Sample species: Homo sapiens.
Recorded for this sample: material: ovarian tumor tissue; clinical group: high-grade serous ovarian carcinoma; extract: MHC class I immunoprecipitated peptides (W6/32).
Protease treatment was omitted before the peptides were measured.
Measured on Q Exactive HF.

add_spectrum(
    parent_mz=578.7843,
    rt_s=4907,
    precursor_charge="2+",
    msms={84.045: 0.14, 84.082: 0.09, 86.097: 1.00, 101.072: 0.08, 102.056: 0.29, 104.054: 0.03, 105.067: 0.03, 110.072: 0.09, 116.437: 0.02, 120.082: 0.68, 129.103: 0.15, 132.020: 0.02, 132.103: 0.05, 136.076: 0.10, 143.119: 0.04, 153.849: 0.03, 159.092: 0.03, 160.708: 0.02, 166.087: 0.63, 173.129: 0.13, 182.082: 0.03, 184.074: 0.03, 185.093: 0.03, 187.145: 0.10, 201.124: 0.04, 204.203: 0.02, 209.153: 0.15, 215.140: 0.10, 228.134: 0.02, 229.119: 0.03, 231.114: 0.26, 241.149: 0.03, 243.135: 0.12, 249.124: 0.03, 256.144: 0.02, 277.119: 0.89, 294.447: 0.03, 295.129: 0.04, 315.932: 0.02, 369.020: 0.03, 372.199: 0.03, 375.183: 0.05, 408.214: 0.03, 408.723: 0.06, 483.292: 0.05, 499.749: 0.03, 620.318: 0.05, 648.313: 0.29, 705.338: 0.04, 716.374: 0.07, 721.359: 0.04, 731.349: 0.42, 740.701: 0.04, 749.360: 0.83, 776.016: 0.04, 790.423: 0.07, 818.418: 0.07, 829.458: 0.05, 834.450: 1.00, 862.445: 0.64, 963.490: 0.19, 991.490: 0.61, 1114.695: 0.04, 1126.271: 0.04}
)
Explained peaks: 166.087 = y1, 295.129 = y2, 408.214 = y3, 372.199 = b3, 648.313 = b5, 749.360 = b6, 375.183 = b6++, 862.445 = b7, 991.490 = b8, 277.119 = y2-H2O, 731.349 = b6-H2O, 620.318 = a5, 834.450 = a7, 963.490 = a8, 187.145 = internal-TI-CO, 215.140 = internal-TI, 243.135 = internal-IE, 84.045 = imm(E-H2O), 86.097 = imm(L/I), 101.072 = imm(Q), 102.056 = imm(E), 120.082 = imm(F)
Top candidate: SQRFETIEF 98%
PTMs: none
Elemental formula: C52H77N13O17
Error: -1.7 ppm
Matched intensity: 79%
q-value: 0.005
Source protein: Receptor-type tyrosine-protein phosphatase S (PTPRS, Q13332)
Location: 75-83
Taxon: Homo sapiens